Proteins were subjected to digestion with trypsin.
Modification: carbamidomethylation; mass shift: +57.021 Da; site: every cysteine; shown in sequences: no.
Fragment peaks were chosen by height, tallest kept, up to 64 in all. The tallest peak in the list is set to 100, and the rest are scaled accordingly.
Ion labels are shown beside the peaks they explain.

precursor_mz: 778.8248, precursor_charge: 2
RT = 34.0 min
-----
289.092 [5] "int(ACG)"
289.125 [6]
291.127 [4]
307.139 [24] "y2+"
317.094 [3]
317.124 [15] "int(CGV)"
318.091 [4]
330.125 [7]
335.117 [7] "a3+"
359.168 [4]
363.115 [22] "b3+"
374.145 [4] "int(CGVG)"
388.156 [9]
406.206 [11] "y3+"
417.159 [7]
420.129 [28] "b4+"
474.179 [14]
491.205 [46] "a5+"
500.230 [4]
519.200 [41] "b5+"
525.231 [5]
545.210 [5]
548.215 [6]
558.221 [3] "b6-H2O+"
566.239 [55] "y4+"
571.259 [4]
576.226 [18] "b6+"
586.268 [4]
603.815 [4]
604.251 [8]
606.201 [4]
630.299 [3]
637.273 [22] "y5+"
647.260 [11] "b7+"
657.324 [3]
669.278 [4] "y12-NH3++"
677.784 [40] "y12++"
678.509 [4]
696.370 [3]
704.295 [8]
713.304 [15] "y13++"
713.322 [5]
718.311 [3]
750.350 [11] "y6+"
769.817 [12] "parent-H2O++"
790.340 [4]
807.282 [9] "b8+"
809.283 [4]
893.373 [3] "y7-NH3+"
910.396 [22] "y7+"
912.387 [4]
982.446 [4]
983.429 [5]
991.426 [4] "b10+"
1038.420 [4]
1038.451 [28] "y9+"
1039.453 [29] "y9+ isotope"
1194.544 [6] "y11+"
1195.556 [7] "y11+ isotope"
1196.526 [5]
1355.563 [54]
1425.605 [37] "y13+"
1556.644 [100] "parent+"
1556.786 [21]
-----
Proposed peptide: MACGVGACLACVCK (confidence 0.99)
Modified residues: only the fixed ones; Elemental formula: C60H105N19O19S5; Matched intensity: 73%; Backbone bonds with an ion: 12 of 13; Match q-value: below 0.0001; Order not fixed by the main ion series: C13-K14